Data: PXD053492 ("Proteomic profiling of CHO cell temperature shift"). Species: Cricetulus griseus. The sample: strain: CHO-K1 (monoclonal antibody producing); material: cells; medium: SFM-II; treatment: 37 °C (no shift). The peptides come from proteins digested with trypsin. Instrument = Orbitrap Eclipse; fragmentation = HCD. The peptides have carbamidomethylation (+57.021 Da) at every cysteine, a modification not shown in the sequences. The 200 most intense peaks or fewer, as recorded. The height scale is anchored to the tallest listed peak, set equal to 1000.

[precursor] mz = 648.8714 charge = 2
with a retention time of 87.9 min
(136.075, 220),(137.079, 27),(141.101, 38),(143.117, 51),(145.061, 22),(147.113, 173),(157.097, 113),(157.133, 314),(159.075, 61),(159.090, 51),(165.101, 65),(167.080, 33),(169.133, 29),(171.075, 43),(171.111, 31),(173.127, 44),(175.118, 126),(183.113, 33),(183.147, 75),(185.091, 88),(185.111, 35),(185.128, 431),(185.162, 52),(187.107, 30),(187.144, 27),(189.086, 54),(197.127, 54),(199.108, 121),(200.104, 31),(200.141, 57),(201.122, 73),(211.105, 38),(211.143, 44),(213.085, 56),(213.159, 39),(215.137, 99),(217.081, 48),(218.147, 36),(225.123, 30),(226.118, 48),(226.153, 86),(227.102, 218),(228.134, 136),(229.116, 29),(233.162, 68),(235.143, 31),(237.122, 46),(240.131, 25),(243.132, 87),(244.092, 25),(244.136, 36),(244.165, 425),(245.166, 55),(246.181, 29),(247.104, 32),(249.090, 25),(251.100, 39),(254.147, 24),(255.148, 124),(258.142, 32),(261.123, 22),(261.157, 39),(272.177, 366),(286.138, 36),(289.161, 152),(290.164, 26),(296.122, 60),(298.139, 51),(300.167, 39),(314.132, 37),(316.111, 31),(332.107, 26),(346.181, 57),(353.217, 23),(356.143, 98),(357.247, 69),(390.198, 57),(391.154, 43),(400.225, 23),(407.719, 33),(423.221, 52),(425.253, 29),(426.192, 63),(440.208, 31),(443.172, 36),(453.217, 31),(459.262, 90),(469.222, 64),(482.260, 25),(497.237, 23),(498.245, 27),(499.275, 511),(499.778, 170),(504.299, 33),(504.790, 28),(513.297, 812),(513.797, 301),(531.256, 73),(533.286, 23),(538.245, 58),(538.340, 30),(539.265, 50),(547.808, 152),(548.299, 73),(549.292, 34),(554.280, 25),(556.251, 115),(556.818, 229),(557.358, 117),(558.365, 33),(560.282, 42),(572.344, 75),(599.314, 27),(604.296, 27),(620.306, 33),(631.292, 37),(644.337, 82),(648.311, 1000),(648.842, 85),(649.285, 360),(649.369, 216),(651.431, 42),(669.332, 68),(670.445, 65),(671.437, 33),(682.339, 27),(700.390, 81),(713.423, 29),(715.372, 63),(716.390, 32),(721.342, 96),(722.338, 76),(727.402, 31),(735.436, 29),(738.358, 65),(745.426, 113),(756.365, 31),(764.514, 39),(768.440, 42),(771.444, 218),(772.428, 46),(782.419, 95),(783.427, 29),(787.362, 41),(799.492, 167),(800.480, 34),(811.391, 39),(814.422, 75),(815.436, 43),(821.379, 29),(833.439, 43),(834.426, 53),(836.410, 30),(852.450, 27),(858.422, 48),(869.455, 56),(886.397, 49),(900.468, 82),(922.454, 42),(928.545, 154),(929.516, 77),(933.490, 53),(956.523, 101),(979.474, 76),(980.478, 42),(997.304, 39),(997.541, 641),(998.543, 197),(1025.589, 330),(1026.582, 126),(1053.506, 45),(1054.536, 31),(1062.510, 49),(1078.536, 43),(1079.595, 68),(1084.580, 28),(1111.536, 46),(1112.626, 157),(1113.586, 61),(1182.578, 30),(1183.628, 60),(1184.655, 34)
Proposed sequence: LASPEEISLLPK [very high, 99%]
Mods: none
Chemical formula: C59H101N13O19
Calculated mass: 1295.7337 Da
Precursor error: -4.2 ppm
Share of listed intensity explained: 28%
Bond coverage: 9 of 11
Peak annotations: y1 at 147.113 | a2 at 157.133 | b2 at 185.128 | y2-H2O at 226.153 | y2 at 244.165 | y2+i at 245.166 | b3-H2O at 254.147 | int SPE-H2O at 296.122 | int SPE at 314.132 | int PEE at 356.143 | y3 at 357.247 | b5 at 498.245 | y9-H2O²⁺ at 504.299 | y9-NH3²⁺ at 504.790 | y9²⁺ at 513.297 | y9²⁺+i at 513.797 | y10-H2O²⁺ at 547.808 | y10-NH3²⁺ at 548.299 | y10²⁺ at 556.818 | y5 at 557.358 | y5+i at 558.365 | y6 at 670.445 | y7 at 799.492 | y8 at 928.545 | y9 at 1025.589 | y10 at 1112.626